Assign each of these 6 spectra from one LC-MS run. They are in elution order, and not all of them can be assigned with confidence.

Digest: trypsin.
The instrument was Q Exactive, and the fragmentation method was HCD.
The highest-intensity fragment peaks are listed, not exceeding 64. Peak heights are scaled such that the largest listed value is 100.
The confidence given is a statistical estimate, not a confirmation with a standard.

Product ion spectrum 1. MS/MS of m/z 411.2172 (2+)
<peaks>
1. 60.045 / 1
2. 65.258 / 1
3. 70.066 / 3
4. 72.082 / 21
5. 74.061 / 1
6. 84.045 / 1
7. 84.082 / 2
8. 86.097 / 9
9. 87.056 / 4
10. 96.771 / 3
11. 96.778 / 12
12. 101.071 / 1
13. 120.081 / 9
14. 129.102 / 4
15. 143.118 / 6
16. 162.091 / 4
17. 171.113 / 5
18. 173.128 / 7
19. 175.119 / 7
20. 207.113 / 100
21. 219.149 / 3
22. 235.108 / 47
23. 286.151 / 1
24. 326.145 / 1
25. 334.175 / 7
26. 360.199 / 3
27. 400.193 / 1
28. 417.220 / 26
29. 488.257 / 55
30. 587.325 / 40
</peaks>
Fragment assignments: {"y1": 175.119, "y3": 360.199, "y5": 488.257, "y6": 587.325, "b2": 235.108, "b3": 334.175, "y2-NH3": 286.151, "a1": 60.045, "a2": 207.113, "Imm-V": 72.082, "Imm-Q-NH3": 84.045, "Imm-Q": 101.071, "Imm-F": 120.081}
Shortlist:
  SFVGAGQR 65%
Neutral mass: 820.420 Da

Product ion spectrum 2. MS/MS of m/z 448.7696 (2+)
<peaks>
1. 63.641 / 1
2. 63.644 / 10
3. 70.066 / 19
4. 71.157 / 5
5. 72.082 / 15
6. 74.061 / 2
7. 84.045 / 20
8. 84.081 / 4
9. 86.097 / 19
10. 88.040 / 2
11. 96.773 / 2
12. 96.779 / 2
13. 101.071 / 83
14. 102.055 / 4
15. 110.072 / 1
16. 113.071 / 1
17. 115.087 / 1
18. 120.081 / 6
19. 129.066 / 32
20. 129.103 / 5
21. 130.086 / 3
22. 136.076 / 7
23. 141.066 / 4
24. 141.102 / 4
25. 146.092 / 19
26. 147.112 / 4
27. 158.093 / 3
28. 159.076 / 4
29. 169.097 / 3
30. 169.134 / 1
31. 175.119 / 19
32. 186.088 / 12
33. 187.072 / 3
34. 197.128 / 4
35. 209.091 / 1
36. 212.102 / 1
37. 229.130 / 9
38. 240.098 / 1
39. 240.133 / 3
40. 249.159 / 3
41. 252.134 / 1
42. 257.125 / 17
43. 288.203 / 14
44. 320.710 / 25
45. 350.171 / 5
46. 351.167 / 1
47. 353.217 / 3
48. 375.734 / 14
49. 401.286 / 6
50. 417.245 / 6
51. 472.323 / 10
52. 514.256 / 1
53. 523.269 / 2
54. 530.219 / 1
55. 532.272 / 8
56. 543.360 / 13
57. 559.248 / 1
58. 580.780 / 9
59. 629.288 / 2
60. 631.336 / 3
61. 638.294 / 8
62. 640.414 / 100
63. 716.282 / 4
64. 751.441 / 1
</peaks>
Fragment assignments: {"y1": 175.119, "y2": 288.203, "y3": 401.286, "y4": 472.323, "y5": 543.360, "y6": 640.414, "y6++": 320.710, "b2": 129.066, "b3": 257.125, "y1-NH3": 158.093, "y7-NH3": 751.441, "b3-NH3": 240.098, "a2": 101.071, "a3": 229.130, "internal PA-CO": 141.102, "internal PA": 169.097, "internal GQ": 186.088, "internal PAA": 240.133, "internal PAAL": 353.217, "Imm-P": 70.066, "Imm-Q-NH3": 84.045, "Imm-L/I": 86.097}
Shortlist:
  AGQPAALIR 95%
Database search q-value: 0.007 | Neutral mass: 895.525 Da | Residues the ladder does not order: A1-G2
Probably co-isolated: ADDREEVDELR, charge 3, m/z 449.54; its peaks: b2 187.072, y3 417.245, y4 532.272, y5 631.336, b6 716.282

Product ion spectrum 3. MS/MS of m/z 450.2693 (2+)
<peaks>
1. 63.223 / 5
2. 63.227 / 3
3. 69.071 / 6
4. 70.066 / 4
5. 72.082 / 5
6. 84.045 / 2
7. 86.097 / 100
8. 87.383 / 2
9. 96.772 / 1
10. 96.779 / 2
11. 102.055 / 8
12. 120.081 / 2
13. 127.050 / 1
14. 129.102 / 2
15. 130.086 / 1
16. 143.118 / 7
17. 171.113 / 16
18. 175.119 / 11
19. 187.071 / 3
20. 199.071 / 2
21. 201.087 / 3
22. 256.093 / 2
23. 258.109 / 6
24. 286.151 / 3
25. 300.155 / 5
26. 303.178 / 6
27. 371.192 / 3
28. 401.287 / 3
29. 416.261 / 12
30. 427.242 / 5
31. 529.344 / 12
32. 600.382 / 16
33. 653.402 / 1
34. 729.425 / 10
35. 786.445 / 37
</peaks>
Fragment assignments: {"y1": 175.119, "y2": 303.178, "y3": 416.261, "y4": 529.344, "y5": 600.382, "y6": 729.425, "y7": 786.445, "b2": 171.113, "b3": 300.155, "b4": 371.192, "y2-NH3": 286.151, "a2": 143.118, "internal GE": 187.071, "internal EA": 201.087, "internal GEA": 258.109, "Imm-E-H2O": 84.045, "Imm-L/I": 86.097, "Imm-E": 102.055}
Shortlist:
  IGEAILQR 99%
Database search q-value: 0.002 | Neutral mass: 898.524 Da | Residues the ladder does not order: none

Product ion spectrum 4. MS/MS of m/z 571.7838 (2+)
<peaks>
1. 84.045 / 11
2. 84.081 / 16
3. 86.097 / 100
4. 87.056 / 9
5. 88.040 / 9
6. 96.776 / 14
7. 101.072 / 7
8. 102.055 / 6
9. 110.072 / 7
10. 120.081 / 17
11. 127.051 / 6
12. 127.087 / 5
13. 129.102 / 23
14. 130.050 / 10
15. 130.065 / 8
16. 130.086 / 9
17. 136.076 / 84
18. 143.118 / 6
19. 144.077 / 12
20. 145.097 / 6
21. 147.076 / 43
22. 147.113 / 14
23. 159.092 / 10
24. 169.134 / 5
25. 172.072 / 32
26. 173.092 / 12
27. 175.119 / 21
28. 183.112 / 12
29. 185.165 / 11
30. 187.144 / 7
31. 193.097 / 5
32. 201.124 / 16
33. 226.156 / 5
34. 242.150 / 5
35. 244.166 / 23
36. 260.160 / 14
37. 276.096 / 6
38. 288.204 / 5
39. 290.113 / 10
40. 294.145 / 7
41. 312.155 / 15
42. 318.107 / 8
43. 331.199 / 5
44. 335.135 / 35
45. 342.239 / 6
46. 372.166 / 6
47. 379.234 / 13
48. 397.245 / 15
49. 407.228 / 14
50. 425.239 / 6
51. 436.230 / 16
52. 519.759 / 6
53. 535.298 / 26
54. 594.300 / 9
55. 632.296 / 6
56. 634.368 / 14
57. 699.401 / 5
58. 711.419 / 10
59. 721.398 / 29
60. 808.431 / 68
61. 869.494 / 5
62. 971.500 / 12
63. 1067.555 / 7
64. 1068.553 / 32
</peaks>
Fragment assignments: {"y1": 175.119, "y3": 436.230, "y4": 535.298, "y5": 634.368, "y6": 721.398, "y7": 808.431, "y8": 971.500, "b2": 172.072, "b3": 335.135, "b3-NH3": 318.107, "a1": 87.056, "a2": 144.077, "Imm-F": 120.081, "Imm-Y": 136.076}
Shortlist:
  NGYSSVVFNR 98%
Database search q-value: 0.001 | Neutral mass: 1141.553 Da | Residues the ladder does not order: N1-G2, F8-N9

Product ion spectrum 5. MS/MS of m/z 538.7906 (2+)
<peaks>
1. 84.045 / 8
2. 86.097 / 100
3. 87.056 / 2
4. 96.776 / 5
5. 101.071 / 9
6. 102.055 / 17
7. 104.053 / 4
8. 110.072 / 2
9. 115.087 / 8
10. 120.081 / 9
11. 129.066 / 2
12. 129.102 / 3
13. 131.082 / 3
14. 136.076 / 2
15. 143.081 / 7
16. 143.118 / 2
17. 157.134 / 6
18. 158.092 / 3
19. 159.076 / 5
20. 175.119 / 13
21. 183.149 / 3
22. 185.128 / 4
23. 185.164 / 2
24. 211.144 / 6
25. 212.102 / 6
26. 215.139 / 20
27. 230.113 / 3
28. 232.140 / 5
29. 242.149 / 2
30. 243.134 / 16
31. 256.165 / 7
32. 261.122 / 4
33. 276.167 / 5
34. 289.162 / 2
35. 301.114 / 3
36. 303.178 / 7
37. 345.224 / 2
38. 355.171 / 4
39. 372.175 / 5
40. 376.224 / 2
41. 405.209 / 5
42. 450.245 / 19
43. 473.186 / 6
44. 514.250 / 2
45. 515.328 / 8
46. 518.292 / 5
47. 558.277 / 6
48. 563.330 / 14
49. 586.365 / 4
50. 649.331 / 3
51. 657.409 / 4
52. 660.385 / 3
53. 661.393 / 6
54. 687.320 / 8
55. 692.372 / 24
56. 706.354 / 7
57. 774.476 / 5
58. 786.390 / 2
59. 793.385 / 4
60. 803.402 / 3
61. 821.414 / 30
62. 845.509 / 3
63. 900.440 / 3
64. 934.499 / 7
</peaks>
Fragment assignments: {"y1": 175.119, "y2": 232.140, "y3": 303.178, "y4": 450.245, "y5": 563.330, "y6": 692.372, "y7": 821.414, "y8": 934.499, "b2": 143.081, "b3": 256.165, "b5": 514.250, "y1-NH3": 158.092, "y7-H2O": 803.402, "a2": 115.087, "internal AG-CO": 101.071, "internal AG": 129.066, "internal AI-CO": 157.134, "internal AI": 185.128, "internal IE-CO": 215.139, "internal IE": 243.134, "internal IEE": 372.175, "Imm-E-H2O": 84.045, "Imm-L/I": 86.097, "Imm-E": 102.055, "Imm-F": 120.081}
Shortlist:
  AAIEEIFAGR 99%
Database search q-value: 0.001 | Neutral mass: 1075.567 Da | Residues the ladder does not order: none

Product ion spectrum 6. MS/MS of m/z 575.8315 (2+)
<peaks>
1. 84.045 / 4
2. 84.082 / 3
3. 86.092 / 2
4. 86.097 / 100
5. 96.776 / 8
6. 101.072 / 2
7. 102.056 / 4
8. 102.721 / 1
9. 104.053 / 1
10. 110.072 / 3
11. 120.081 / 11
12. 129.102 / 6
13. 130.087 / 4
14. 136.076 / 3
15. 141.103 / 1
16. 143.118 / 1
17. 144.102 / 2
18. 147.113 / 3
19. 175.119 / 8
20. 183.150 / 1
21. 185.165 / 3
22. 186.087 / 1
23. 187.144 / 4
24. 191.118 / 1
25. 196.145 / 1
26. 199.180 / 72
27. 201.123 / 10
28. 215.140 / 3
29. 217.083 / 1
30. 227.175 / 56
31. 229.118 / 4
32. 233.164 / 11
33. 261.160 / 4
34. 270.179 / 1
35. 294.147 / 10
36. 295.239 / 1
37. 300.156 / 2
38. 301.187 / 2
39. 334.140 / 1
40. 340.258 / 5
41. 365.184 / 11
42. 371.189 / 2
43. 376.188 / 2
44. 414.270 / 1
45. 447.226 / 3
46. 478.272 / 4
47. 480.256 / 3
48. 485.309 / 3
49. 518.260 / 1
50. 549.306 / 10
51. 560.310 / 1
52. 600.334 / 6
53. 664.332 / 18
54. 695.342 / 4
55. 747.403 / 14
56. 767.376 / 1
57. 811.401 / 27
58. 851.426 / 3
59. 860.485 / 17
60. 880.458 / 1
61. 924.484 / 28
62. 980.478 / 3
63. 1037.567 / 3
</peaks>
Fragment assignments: {"y1": 147.113, "y2": 294.147, "y3": 365.184, "y4": 478.272, "y5": 549.306, "y6": 664.332, "y7": 811.401, "y8": 924.484, "y9": 1037.567, "b2": 227.175, "b3": 340.258, "y1-H2O": 129.102, "y1-NH3": 130.087, "y3-CH4SO": 301.187, "y4-CH4SO": 414.270, "y5-CH4SO": 485.309, "y6-CH4SO": 600.334, "y7-CH4SO": 747.403, "y8-CH4SO": 860.485, "a2": 199.180, "internal LF-CO": 233.164, "internal LF": 261.160, "internal DAL": 300.156, "internal FDA": 334.140, "internal DALA": 371.189, "internal LFD": 376.188, "internal LFDA": 447.226, "Imm-K-NH3": 84.082, "Imm-L/I": 86.097, "Imm-M": 104.053, "Imm-F": 120.081}
Shortlist:
  LLLFDALAM[Oxidation]K 99%
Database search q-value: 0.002 | Neutral mass: 1149.648 Da | Residues the ladder does not order: none